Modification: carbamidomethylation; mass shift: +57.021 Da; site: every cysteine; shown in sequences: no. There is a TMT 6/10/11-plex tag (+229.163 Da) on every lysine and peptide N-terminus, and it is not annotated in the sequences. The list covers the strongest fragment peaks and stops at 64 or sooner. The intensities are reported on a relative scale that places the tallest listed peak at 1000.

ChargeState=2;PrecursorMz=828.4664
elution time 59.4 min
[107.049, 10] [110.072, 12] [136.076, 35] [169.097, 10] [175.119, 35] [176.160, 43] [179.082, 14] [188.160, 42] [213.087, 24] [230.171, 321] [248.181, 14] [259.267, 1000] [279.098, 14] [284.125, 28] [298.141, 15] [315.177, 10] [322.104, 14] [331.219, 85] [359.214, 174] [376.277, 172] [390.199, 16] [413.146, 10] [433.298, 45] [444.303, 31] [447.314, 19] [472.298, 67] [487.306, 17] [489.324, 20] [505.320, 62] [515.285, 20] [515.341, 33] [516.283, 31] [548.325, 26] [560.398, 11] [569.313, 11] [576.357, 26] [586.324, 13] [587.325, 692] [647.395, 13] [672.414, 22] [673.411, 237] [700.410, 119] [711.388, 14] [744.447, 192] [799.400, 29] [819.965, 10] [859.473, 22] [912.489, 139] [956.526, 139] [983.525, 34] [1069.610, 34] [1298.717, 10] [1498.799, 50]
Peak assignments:
internal AP: 169.097
internal PD: 213.087
whole tag: 230.171
internal PDA: 284.125
internal PAE: 298.141
a1: 331.219
b1: 359.214
y1: 376.277
a2: 444.303
b2: 472.298
y2-H2O: 487.306
y2: 505.320
b3-H2O: 569.313
y3: 576.357
b3: 587.325
a4: 672.414
y4: 673.411
b4: 700.410
y5: 744.447
y6: 859.473
b6: 912.489
y7: 956.526
b7: 983.525
y8: 1069.610
Peptide: ELDLPDAPAEK (almost certain)
Mods: only the fixed ones
Molecular formula: C68[13C]8H124N14[15N]2O24
Error: -0.1 ppm
Intensity explained: 62%
Bond coverage: 10 of 10
Taxon: Bacillus subtilis
Order not shown by the fragments: none

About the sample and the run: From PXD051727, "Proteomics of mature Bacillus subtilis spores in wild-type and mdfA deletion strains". Sample species: Bacillus subtilis PY79. The sample: strain: PY79; material: mature spores; extract: high pH reversed-phase peptide fraction; fraction: 1. Enzyme: trypsin. Instrument of acquisition: Orbitrap Fusion.